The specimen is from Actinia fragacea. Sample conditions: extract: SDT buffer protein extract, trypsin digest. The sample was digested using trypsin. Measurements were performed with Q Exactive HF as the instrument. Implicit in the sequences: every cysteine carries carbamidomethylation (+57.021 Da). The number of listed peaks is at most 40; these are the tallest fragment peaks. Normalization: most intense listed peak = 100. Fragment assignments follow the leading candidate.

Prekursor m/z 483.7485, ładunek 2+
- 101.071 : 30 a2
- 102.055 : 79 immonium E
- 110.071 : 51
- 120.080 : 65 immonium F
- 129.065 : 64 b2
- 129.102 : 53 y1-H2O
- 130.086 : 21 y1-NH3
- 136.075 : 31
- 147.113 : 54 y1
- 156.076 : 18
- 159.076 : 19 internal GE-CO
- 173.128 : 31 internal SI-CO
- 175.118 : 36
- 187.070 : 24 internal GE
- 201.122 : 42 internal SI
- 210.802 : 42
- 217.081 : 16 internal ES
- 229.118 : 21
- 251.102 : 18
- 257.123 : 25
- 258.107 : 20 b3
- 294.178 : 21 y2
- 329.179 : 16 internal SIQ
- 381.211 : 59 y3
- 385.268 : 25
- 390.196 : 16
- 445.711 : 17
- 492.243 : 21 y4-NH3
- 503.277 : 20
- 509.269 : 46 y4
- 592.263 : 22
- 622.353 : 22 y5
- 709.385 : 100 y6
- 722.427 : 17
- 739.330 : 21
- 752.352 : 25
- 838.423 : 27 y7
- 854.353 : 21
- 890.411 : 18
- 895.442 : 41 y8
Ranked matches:
- AGESIQSFK: 99%
Chemical formula: C42H67N11O15
Calculated mass: 965.4818 Da
Precursor mass error: +0.7 ppm
Intensity explained: 66%
Bonds covered: 8 of 8
Protein: Uncharacterized protein LOC116303960 (LOC116303960, A0A6P8IT64)
Residues whose order the peaks leave open: none